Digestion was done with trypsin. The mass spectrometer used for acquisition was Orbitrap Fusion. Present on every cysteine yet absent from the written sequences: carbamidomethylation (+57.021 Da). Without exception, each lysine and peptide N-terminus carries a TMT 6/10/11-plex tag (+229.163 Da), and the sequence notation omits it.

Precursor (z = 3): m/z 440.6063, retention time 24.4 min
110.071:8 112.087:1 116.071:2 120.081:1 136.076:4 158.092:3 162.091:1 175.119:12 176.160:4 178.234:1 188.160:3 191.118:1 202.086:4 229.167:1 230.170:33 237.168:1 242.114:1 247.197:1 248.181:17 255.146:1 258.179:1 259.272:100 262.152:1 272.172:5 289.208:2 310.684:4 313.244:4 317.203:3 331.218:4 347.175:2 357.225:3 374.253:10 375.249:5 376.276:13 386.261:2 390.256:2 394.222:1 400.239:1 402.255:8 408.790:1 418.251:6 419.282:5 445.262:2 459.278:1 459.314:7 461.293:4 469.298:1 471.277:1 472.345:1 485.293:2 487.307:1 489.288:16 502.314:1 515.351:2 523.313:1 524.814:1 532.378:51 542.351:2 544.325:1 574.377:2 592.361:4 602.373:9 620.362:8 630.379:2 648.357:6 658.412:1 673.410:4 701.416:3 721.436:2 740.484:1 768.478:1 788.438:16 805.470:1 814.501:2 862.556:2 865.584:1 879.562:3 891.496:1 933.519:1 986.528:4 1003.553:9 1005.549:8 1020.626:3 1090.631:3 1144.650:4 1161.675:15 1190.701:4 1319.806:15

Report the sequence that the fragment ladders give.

With a charge of 3+, the precursor at m/z 440.6063 amounts to 1318.797 Da as a neutral molecule.

Beginning at a proton (1.007), read the b ions from the N-terminus:
b1 317.203: +316.196 = S with the terminal +229.16
b2 418.251: +101.048 = T
b3 489.288: +71.037 = A
b4 602.373: +113.085 = L/I
b5 673.410: +71.037 = A
b6 788.438: +115.028 = possibly D
(MH+ - H2O) less the final b ion: 513.36 = perhaps K(+229.16) + R (order unknown)

So far the sequence reads STALA[115.028 Da][513.36 Da], with masses in place of the unread parts. Mass does not tell L from I, so L stands for either.

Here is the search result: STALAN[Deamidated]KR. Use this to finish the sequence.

- N[Deamidated]: calculated 115.027, observed 115.028
- K[TMT6plex]R: calculated 513.359, observed 513.36
Total: 1318.797 Da calculated, 1318.797 Da from the precursor.

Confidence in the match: 0.99
Peak identities:
532.38	y2+
230.17	tag ion
489.29	b3+
788.44	b6+
1319.81	prec+
175.12	y1+
602.37	b4+
418.25	b2+
461.29	a3+
673.41	b5+
317.20	b1+
701.42	y4-NH3+
158.09	y1-NH3+
630.38	y3-NH3+
515.35	y2-NH3+
574.38	a4+
289.21	a1+
390.26	a2+
814.50	y5-NH3+
502.31	y7++
258.18	y2-NH3++
112.09	imm. R-NH3
471.28	b3-H2O+
400.24	b2-H2O+